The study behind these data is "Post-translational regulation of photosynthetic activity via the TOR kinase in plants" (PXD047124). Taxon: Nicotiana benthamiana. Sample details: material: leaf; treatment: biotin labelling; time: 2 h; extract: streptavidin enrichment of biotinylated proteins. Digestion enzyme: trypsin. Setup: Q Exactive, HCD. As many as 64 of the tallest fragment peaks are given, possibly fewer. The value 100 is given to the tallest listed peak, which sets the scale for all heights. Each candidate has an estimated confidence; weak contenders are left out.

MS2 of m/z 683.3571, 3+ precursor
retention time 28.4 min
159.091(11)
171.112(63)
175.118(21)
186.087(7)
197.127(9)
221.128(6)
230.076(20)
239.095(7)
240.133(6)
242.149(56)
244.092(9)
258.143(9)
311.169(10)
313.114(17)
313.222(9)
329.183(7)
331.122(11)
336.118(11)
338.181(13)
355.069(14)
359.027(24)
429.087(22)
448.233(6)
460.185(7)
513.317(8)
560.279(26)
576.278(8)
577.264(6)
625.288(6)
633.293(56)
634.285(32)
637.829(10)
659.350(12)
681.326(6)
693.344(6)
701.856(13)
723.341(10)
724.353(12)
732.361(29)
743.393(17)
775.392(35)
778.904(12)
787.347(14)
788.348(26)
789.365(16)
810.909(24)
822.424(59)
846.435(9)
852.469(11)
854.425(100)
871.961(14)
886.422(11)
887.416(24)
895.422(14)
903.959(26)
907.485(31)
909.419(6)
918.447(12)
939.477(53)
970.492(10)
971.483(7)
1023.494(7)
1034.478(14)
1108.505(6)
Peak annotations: 171.112 [b2]; 175.118 [y1]; 240.133 [int AVS-H2O]; 242.149 [b3]; 258.143 [int AVS]; 329.183 [int AVSA]; 637.829 [y11 2+]; 693.344 [y12-NH3 2+]; 701.856 [y12 2+]; 743.393 [y13-CH4SO 2+]; 775.392 [y13 2+]; 810.909 [y14 2+]; 822.424 [y15-CH4SO 2+]; 854.425 [y15 2+]; 871.961 [y16-CH4SO 2+]; 903.959 [y16 2+]; 939.477 [y17 2+]
Proposed peptides:
- AVAVSAFQSETPRPVM(+15.99)VSR, 0.90
Modifications: oxidation on M16 | Mass error: -1.3 ppm | Order not shown by the fragments: A1-V2, S9-S18